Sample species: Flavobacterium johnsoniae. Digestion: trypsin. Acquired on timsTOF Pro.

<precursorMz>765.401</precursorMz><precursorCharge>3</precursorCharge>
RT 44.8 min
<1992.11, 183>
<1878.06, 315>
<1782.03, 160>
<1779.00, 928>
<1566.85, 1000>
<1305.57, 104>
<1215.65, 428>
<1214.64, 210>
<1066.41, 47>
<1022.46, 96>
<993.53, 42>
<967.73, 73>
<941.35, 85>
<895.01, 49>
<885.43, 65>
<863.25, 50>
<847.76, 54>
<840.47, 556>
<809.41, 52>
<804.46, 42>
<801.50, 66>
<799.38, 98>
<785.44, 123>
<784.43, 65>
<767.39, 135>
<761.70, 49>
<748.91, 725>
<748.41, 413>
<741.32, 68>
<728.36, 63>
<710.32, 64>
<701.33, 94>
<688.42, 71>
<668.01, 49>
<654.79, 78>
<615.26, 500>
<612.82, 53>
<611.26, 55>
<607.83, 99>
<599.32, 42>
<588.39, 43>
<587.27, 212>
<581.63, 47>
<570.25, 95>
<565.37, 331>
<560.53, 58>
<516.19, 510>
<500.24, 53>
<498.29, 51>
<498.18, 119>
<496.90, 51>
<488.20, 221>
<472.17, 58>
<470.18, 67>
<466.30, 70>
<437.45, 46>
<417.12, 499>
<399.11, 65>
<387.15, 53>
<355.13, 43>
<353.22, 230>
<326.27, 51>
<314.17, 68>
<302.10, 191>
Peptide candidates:
#1 DGEDVVIAPAIPDSDIPAKFPK | 90%
Mods: none
Cleavages seen: 7 of 21
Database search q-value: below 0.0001
Order not fixed by the main ion series: D1-E3, P9-I11, P12-K22
Fragment ions: 1214.64 -> y11; 607.83 -> y11^2; 748.41 -> y14^2; 1566.85 -> y15; 840.47 -> y16^2; 1779.00 -> y17; 1878.06 -> y18; 302.10 -> b3; 417.12 -> b4; 516.19 -> b5; 615.26 -> b6; 799.38 -> b8; 399.11 -> b4-18; 498.18 -> b5-18; 488.20 -> a5; 587.27 -> a6; 314.17 -> internal-DVV; 748.91 -> y14^2 iso1